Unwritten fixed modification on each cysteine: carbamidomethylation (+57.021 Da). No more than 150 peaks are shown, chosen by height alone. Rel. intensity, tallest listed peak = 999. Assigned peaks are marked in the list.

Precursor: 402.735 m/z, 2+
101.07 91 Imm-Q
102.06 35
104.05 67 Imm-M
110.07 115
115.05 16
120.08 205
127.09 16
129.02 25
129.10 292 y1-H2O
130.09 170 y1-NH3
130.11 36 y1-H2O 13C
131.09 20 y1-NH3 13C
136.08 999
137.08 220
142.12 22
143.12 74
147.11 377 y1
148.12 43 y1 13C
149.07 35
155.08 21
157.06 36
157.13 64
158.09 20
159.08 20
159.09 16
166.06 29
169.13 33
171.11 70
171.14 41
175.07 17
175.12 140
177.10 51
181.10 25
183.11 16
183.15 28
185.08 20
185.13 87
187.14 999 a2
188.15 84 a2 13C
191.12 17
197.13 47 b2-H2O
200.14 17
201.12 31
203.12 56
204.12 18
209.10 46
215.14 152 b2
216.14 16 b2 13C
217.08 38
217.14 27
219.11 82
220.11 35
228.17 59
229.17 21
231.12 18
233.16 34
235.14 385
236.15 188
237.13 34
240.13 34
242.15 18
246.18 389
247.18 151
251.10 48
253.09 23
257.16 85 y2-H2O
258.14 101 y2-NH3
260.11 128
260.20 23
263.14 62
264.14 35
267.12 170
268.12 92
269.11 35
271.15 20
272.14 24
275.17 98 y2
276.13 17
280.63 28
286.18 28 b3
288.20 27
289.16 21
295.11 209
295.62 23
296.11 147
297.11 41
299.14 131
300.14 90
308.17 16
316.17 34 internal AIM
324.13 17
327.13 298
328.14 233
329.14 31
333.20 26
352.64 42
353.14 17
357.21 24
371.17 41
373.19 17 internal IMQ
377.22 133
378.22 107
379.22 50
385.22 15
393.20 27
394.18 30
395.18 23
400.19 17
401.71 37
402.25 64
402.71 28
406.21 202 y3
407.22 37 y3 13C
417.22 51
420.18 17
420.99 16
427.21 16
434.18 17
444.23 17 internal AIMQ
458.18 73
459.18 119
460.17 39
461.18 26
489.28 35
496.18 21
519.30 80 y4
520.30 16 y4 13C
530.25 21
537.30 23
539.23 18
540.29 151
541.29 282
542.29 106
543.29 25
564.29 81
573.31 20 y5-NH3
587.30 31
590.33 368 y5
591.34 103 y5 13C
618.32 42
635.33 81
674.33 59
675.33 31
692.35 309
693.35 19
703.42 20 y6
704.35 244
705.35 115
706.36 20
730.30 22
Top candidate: TLAIMQK (99%)
Formula: C35H65N9O10S
Theoretical neutral mass: 803.4575 Da
Bond coverage: 6 of 6
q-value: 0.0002
From protein: ParA family protein (VC_2061, Q9KQD9)
Location: 167-173
Taxon: Vibrio cholerae
Precursor neutral mass: 803.455 Da
Stretches of unproven order: none

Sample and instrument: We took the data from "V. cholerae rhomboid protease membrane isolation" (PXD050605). The sample analysed here came from Vibrio cholerae O1 biovar El Tor str. N16961. The sample: strain: N16961; material: membrane fraction; fraction: gel band 10. Protease: trypsin. Acquisition instrument: Orbitrap Fusion Lumos.